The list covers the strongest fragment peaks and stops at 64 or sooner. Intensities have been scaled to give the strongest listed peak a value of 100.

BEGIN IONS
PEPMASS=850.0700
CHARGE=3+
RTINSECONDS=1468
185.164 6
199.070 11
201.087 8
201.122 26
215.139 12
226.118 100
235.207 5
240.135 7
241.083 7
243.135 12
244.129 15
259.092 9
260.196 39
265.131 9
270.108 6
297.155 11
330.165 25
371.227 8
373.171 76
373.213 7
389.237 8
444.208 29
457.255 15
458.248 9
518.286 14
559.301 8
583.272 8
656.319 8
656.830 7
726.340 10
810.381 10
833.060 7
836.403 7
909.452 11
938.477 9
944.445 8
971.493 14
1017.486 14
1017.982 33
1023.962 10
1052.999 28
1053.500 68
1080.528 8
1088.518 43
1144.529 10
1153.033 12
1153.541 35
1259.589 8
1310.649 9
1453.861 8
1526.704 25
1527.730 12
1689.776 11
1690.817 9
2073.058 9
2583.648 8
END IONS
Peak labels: {"201.087": "internal-EA", "215.139": "internal-LE-CO", "226.118": "b2-H2O", "241.083": "internal-EE-H2O", "243.135": "internal-LE", "244.129": "b2", "259.092": "internal-EE", "260.196": "y2", "371.227": "y3-H2O", "373.171": "b3", "389.237": "y3", "444.208": "b4", "518.286": "y4", "583.272": "y9-NH3²⁺", "810.381": "y6", "836.403": "y13-H2O²⁺", "909.452": "y14²⁺", "938.477": "y7", "1017.486": "y16²⁺", "1017.982": "y16²⁺+i", "1052.999": "y17²⁺", "1053.500": "y8", "1088.518": "y18²⁺", "1144.529": "y19-NH3²⁺", "1153.033": "y19²⁺", "1310.649": "y10", "1526.704": "y12", "1689.776": "y13"}
Peptide: (carb)-SLEAASEKYSEKEDKYEEEIK
Confidence in the match: high
Mods: carbamylation on the N-terminus
Calculated monoisotopic mass: 2547.1864 Da
Mass error: +0.7 ppm
Matched intensity: 67%
Source protein: Tropomyosin alpha-4 chain (TPM4, P67936)
Location: 170-190
Neutral mass: 2547.188 Da

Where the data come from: The sample material stems from Homo sapiens. Recorded for this sample: material: lung tissue; clinical group: adjacent non-tumor lung; method: label-free LC-MS/MS, Q Exactive, basic reversed-phase fractionation; fraction: bRPLC fraction 10. Proteins were digested with trypsin. The technique used to fragment the peptides was HCD.